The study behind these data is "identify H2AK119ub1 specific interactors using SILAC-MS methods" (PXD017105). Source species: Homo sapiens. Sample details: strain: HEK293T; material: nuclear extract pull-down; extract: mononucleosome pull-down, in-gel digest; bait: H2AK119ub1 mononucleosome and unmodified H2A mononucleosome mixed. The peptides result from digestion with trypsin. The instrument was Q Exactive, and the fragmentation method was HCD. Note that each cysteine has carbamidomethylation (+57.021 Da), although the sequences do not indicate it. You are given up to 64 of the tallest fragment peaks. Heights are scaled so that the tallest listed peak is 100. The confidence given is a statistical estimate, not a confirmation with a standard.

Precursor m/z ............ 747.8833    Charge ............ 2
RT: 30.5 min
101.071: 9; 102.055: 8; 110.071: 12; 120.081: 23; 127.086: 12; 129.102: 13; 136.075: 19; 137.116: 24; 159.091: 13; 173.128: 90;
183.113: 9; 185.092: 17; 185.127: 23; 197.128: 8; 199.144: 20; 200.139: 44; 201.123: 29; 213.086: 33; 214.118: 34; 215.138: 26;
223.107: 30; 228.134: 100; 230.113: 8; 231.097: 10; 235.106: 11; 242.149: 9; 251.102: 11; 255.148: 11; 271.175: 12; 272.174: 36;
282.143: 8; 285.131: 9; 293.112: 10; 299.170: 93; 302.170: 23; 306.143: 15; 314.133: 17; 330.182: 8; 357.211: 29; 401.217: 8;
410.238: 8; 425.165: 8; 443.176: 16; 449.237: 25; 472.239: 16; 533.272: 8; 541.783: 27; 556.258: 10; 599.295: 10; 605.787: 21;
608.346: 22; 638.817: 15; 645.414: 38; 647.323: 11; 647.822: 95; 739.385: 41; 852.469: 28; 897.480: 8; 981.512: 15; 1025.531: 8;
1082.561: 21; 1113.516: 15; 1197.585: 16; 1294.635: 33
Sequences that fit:
#1 SLPDTELMK(+8)DTAR(+10), probability 0.99
Calculated mass: 1493.7515 Da | Matched intensity: 40% | Bonds covered: 10 of 12 | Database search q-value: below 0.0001 | Source protein: Proliferation marker protein Ki-67 (MKI67, P46013) | Species: Homo sapiens | Order not shown by the fragments: S1-L2, T11-A12
Assignments:
101.071: 9 (?); 102.055: 8 (immonium E); 110.071: 12 (?); 120.081: 23 (?); 127.086: 12 (?); 129.102: 13 (?); 136.075: 19 (?); 137.116: 24 (?); 159.091: 13 (?); 173.128: 90 (a2);
183.113: 9 (b2-H2O); 185.092: 17 (?); 185.127: 23 (y1); 197.128: 8 (?); 199.144: 20 (?); 200.139: 44 (?); 201.123: 29 (b2); 213.086: 33 (?); 214.118: 34 (?); 215.138: 26 (?);
223.107: 30 (?); 228.134: 100 (?); 230.113: 8 (?); 231.097: 10 (?); 235.106: 11 (?); 242.149: 9 (?); 251.102: 11 (?); 255.148: 11 (?); 271.175: 12 (?); 272.174: 36 (?);
282.143: 8 (?); 285.131: 9 (?); 293.112: 10 (?); 299.170: 93 (?); 302.170: 23 (?); 306.143: 15 (?); 314.133: 17 (int(PDT)); 330.182: 8 (?); 357.211: 29 (y3); 401.217: 8 (?);
410.238: 8 (?); 425.165: 8 (?); 443.176: 16 (int(PDTE)); 449.237: 25 (?); 472.239: 16 (y4); 533.272: 8 (y9-NH3++); 541.783: 27 (y9++); 556.258: 10 (int(PDTEL)); 599.295: 10 (y10++); 605.787: 21 (?);
608.346: 22 (y5); 638.817: 15 (y11-H2O++); 645.414: 38 (?); 647.323: 11 (?); 647.822: 95 (y11++); 739.385: 41 (y6); 852.469: 28 (y7); 897.480: 8 (?); 981.512: 15 (y8); 1025.531: 8 (?);
1082.561: 21 (y9); 1113.516: 15 (?); 1197.585: 16 (y10); 1294.635: 33 (y11)